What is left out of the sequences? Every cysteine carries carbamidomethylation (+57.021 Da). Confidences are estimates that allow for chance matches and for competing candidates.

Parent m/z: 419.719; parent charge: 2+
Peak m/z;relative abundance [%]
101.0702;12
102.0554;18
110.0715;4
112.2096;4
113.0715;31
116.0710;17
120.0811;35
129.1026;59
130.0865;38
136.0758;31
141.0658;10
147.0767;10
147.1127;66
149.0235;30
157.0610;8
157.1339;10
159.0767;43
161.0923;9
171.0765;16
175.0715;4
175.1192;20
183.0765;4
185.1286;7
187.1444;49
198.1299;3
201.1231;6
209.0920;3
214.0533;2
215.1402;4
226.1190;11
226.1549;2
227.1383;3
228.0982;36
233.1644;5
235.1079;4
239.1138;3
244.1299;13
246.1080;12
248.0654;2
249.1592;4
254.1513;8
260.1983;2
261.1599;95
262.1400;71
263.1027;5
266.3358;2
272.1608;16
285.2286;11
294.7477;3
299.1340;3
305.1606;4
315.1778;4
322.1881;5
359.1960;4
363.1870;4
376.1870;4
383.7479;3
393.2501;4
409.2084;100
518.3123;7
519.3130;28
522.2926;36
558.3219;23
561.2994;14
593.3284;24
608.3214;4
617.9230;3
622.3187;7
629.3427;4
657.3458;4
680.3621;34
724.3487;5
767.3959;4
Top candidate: ASSAIFDK (99%)
Chemical formula: C37H59N9O13; Monoisotopic mass: 837.4232 Da; Explained intensity: 63%; Cleavages seen: 7 of 7; Neutral mass: 837.423 Da
Peaks accounted for:
147.11 y(1) +K
262.14 y(2) +D
409.21 y(3) +F
522.29 y(4) +I
593.33 y(5) +A
680.36 y(6) +S
767.40 y(7) +S
159.08 b(2) +AS
246.11 b(3) +S
129.10 y(1)-H2O
130.09 y(1)-NH3
244.13 y(2)-H2O
141.07 b(2)-H2O
228.10 b(3)-H2O
299.13 b(4)-H2O
147.08 int. SS-CO
157.06 int. SS-H2O
157.13 int. AI-CO
175.07 int. SS
185.13 int. AI
233.16 int. IF-CO
235.11 int. FD-CO
254.15 int. SAI-H2O
261.16 int. IF
263.10 int. FD
272.16 int. SAI
376.19 int. IFD
120.08 imm. F

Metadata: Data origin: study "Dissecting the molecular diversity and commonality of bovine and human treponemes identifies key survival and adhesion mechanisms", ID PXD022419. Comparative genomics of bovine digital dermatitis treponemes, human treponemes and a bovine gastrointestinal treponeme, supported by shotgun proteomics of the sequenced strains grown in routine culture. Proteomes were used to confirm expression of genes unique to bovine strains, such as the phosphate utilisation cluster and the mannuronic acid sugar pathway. Conditions of this sample: organism: Treponema pedis; material: cell pellet. Peptides were generated by digestion with trypsin. Acquisition instrument: Q Exactive.